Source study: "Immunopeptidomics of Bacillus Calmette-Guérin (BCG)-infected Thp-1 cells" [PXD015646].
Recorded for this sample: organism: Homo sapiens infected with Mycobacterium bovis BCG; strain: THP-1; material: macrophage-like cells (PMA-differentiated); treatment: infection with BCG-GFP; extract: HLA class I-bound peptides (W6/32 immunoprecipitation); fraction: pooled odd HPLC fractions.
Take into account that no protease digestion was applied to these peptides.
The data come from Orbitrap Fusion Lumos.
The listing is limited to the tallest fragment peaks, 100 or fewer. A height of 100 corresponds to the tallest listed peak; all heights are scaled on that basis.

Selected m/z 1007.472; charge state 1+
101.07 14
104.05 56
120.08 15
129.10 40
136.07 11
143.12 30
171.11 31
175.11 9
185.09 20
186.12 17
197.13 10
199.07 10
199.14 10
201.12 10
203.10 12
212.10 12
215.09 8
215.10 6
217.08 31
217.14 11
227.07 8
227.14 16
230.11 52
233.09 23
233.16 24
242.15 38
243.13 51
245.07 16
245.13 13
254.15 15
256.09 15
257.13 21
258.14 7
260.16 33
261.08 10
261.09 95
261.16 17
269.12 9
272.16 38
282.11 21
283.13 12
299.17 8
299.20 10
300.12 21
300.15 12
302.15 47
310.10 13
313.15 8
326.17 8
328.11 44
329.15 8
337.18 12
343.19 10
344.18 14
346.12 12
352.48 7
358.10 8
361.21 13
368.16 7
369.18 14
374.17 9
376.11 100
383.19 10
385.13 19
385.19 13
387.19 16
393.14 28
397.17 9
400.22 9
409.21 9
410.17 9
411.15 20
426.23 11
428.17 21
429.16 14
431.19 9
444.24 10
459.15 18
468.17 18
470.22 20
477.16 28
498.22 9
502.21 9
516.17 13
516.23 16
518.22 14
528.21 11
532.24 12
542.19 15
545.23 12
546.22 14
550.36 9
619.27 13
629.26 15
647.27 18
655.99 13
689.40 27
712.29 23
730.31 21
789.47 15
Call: GLMEDTTQL
Confidence: firm
Other candidates: none
Modifications: none | Chemical formula: C41H70N10O17S | Monoisotopic mass: 1006.4641 Da | Cleavages seen: 6 of 8 | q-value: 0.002 | From protein: Tumor necrosis factor receptor superfamily member 21 (TNFRSF21, O75509) | Residues: 496-504 | Observed mass: 1006.465 Da
Fragment ions:
y2 260.16
y3 361.21
b2 171.11
b3 302.15
b4 431.19
b5 546.22
b6 647.27
y2-H2O 242.15
y3-H2O 343.19
y4-H2O 444.24
b5-H2O 528.21
b6-H2O 629.26
b7-H2O 730.31
a2 143.12
a5 518.22
a6 619.27
imm. Q 101.07
imm. M 104.05